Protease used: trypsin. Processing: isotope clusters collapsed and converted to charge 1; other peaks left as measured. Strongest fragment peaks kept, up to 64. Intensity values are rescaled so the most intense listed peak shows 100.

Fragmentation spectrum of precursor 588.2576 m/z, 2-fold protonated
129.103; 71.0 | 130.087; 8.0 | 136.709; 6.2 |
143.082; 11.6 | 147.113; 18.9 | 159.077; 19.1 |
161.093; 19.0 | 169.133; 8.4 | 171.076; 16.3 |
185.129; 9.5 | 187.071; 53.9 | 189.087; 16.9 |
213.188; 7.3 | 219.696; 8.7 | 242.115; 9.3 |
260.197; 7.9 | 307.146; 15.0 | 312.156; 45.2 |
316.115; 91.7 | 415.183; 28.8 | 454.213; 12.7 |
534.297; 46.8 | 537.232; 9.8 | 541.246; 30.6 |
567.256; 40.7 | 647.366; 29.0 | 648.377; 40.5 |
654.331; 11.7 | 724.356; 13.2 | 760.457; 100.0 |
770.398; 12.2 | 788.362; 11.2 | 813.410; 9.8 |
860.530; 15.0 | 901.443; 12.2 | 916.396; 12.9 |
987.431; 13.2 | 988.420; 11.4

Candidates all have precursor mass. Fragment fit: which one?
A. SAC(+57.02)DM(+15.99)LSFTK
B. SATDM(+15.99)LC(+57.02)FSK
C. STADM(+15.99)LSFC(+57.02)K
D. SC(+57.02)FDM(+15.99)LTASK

C, which is STADM(+15.99)LSFC(+57.02)K.

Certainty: almost certain
Peak annotations:
* 129.103 = y1-H2O
* 130.087 = y1-NH3
* 147.113 = y1
* 161.093 = a2
* 171.076 = b2-H2O
* 189.087 = b2
* 242.115 = b3-H2O
* 307.146 = y2
* 454.213 = y3
* 541.246 = y4
* 654.331 = y5
* 916.396 = y7
* 987.431 = y8